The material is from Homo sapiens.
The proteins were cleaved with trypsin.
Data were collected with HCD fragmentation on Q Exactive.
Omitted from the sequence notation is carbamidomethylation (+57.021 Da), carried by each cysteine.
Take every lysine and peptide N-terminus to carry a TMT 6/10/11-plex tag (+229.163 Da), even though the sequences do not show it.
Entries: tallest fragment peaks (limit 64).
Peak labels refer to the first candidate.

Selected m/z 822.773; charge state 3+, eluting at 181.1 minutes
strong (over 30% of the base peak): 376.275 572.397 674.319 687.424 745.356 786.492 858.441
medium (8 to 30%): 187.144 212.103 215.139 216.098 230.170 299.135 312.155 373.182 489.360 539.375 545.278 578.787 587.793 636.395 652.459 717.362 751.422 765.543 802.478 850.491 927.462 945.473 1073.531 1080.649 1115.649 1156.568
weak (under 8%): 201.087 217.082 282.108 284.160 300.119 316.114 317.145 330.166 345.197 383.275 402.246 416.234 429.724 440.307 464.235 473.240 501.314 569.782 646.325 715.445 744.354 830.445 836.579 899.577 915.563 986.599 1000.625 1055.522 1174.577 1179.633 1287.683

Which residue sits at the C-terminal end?
K = lysine.

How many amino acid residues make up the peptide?
18 residues long.

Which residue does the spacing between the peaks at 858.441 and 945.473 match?
The gap is 87.032, which matches serine (S), residue mass 87.032.

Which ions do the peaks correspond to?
{"int(TI-CO)": 187.144, "int(AE)": 201.087, "int(TI)": 215.139, "int(SQ)": 216.098, "int(DT)": 217.082, "intact tag": 230.170, "int(SQT-H2O)": 299.135, "int(TID-H2O)": 312.155, "int(SQT)": 317.145, "int(TID)": 330.166, "b1": 345.197, "y1": 376.275, "b2": 416.234, "y2": 489.360, "b3": 545.278, "y3-CH4SO": 572.397, "y3": 636.395, "a4": 646.325, "b4": 674.319, "y4-CH4SO": 687.424, "a5": 717.362, "b5": 745.356, "y4": 751.422, "y5-CH4SO": 786.492, "a6": 830.445, "y5": 850.491, "b6": 858.441, "y6-CH4SO": 899.577, "b7-H2O": 927.462, "b7": 945.473, "y7-CH4SO": 1000.625, "b8-H2O": 1055.522, "b8": 1073.531, "y8-CH4SO": 1115.649, "b9-H2O": 1156.568, "b9": 1174.577}

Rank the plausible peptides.
1. DAEEAISQTIDTIVDM(ox)IK [0.99]

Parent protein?
Collagen alpha-1(VI) chain (COL6A1, P12109), residues 223 to 240.

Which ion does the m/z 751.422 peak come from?
For m/z 751.422, the assignment is y4: the last 4 residues (DMIK), charge 1+.

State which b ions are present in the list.
b1, b2, b3, b4, b5, b6, b7, b8 and b9.

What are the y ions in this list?
y1, y2, y3, y4 and y5.